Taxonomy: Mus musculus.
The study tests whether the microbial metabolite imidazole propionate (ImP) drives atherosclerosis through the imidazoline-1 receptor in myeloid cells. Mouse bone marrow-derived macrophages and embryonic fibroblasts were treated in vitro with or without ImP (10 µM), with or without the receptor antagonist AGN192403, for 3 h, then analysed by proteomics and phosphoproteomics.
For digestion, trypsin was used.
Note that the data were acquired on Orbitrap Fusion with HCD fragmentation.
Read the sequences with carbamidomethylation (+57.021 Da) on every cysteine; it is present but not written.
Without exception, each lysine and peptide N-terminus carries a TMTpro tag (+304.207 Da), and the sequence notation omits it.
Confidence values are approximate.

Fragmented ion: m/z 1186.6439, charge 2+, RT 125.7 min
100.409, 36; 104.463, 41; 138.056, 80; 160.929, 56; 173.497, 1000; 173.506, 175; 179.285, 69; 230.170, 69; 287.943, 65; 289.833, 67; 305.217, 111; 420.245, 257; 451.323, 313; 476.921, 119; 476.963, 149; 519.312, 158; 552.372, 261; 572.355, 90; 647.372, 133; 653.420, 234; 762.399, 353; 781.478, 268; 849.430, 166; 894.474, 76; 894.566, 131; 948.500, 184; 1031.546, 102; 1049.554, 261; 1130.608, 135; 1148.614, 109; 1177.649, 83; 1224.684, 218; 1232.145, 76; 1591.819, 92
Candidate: DVQDSVTVSNEIQTTK
Posterior probability: 99%
Formula: C88[13C]14H172N22[15N]4O37
Theoretical neutral mass: 2371.2728 Da
Backbone bonds with an ion: 13 of 15
Protein's organism: Mus musculus
Measured neutral mass: 2371.273 Da
Order not shown by the fragments: S9-E11
Fragment assignments:
762.40	b4+
451.32	y1+
781.48	y4+
1049.55	b7+
552.37	y2+
420.25	b1+
653.42	y3+
1224.68	y8+
948.50	b6+
849.43	b5+
519.31	b2+
1130.61	b8-H2O+
647.37	b3+
894.57	y5+
305.22	cleaved tag
1148.61	b8+
1031.55	b7-H2O+
1591.82	b12+
1177.65	prec-H2O++